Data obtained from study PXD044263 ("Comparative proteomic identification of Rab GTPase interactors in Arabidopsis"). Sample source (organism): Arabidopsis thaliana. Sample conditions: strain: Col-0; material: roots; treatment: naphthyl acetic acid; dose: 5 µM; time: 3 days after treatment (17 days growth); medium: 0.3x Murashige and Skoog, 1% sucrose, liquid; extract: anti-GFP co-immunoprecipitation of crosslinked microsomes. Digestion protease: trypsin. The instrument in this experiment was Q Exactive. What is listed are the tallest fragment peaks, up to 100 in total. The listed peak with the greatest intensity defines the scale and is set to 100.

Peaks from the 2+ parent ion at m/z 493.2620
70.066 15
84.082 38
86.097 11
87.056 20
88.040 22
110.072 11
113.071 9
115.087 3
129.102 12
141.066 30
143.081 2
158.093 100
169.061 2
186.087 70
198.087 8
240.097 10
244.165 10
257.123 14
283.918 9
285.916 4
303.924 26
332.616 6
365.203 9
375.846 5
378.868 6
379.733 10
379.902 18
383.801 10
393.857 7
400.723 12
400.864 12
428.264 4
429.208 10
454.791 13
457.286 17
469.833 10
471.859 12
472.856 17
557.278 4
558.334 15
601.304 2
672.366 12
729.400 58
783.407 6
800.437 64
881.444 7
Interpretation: NAAGNTGRPK, probability 99%
Elemental formula: C39H68N16O14; Calculated monoisotopic mass: 984.5101 Da; Precursor mass error: -0.7 ppm; Precursor neutral mass: 984.509 Da; Residues whose order the peaks leave open: N1-A2, G4-N5, G7-R8, P9-K10
Peak annotations: 244.165 y2+; 457.286 y4+; 558.334 y5+; 729.400 y7+; 365.203 y7++; 800.437 y8+; 400.723 y8++; 186.087 b2+; 257.123 b3+; 129.102 y1-H2O+; 783.407 y8-NH3+; 169.061 b2-NH3+; 240.097 b3-NH3+; 87.056 a1+; 158.093 a2+; 115.087 internal AA-CO; 143.081 internal AA; 70.066 P immonium; 84.082 K-NH3 immonium